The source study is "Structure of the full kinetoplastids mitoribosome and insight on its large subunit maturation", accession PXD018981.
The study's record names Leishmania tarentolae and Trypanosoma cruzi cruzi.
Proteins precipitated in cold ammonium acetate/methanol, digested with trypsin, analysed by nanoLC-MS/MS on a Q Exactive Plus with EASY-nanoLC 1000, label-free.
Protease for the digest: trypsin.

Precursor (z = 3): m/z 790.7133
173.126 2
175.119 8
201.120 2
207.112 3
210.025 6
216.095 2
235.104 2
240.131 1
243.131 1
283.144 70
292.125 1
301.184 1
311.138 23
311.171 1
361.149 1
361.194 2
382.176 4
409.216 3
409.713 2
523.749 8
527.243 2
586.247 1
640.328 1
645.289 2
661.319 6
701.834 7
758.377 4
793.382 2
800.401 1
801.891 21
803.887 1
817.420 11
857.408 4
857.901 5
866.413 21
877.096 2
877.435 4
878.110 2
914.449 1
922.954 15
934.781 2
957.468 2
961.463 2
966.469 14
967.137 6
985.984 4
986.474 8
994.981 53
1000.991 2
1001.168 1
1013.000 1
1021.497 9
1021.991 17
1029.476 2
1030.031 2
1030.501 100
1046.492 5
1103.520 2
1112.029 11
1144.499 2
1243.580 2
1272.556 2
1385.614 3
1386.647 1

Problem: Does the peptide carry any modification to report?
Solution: Nope.

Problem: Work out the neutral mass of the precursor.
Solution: It comes to 2369.118 Da, via (m/z − 1.00728) × 3.

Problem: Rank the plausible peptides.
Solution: FYAGSLESILQDNDRHYWR
Reliability: confident, 99%
Other possibilities: none found

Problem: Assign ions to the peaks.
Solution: y1 at 175.119; internal-LE at 243.131; a2 at 283.144; b2 at 311.138; y2 at 361.194; b3 at 382.176; y5^2 at 409.216; y7^2 at 523.749; y9^2 at 645.289; y4 at 661.319; y10^2 at 701.834; y11^2 at 758.377; y12-NH3^2 at 793.382; y5-NH3 at 800.401; y12^2 at 801.891; y5 at 817.420; y13-H2O^2 at 857.408; y13-NH3^2 at 857.901; y13^2 at 866.413; y14^2 at 922.954; y15-H2O^2 at 957.468; y15^2 at 966.469; y16-H2O^2 at 985.984; y16-NH3^2 at 986.474; y16^2 at 994.981; y17-H2O^2 at 1021.497; y17-NH3^2 at 1021.991; y17^2 at 1030.501; y7 at 1046.492; y18-NH3^2 at 1103.520; y18^2 at 1112.029; y8-NH3 at 1144.499; y9-NH3 at 1272.556

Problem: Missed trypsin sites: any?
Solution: Missed after R15; count 1.